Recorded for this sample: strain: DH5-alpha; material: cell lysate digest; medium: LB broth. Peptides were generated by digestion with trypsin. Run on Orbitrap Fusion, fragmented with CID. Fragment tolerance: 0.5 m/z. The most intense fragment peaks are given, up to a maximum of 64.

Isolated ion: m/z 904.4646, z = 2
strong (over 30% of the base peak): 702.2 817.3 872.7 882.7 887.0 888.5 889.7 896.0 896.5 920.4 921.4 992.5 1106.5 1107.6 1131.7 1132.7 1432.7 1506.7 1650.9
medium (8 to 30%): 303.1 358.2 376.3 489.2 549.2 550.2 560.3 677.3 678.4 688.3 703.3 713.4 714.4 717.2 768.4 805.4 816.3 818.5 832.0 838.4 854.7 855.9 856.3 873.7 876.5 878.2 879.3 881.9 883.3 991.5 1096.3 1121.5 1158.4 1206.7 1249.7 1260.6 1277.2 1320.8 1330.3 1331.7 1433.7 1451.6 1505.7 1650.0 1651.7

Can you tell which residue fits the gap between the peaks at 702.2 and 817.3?
Subtraction gives 115.1, which matches the residue mass of aspartate (D) (115.0).

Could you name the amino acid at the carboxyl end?
Arginine [R].

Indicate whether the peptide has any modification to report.
Yes, it bears a TMT 6/10/11-plex tag on the N-terminus.

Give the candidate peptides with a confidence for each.
[TMT6plex]-QLLEYDDVANDQR (strong)

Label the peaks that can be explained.
| m/z | ion |
|---|---|
| 303.1 | y2 |
| 358.2 | b1 |
| 702.2 | y6 |
| 703.3 | y6 isotope |
| 713.4 | b4 |
| 817.3 | y7 |
| 818.5 | y7 isotope |
| 876.5 | b5 |
| 991.5 | b6 |
| 1106.5 | b7 |
| 1505.7 | b11 |

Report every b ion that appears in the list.
b1, b4, b5, b6, b7 and b11.

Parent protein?
Protein translocase subunit SecA (secA, Q8X996), residues 644 to 656.